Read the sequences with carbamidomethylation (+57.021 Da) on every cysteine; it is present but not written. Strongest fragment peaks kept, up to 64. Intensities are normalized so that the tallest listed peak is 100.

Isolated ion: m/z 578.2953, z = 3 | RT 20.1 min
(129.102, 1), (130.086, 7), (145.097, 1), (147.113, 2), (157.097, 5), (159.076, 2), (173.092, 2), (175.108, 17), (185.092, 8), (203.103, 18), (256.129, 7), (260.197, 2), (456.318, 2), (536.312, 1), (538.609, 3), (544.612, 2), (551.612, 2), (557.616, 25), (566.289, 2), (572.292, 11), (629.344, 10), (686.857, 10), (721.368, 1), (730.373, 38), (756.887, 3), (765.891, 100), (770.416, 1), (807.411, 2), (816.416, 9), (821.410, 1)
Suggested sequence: TTASDGEQTTREPVLK 99%
Calculated monoisotopic mass: 1731.8639 Da; Precursor error: +0.1 ppm; Intensity explained: 87%; Cleavages seen: 9 of 15
Marked peaks: [(129.10, "y1-18"), (130.09, "y1-17"), (145.10, "int TA-28"), (147.11, "y1"), (159.08, "int AS"), (173.09, "int TA"), (175.11, "a2"), (185.09, "b2-18"), (203.10, "b2"), (256.13, "b3-18"), (260.20, "y2"), (456.32, "y4"), (536.31, "y9(2+)"), (544.61, "y15(3+)"), (572.29, "precursor-18(3+)"), (629.34, "y11(2+)"), (686.86, "y12(2+)"), (721.37, "y13-18(2+)"), (730.37, "y13(2+)"), (756.89, "y14-18(2+)"), (765.89, "y14(2+)"), (807.41, "y15-18(2+)"), (816.42, "y15(2+)")]

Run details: The sample: run type: standard. Fragmentation | HCD. No biological sample was used; the peptides were synthesised.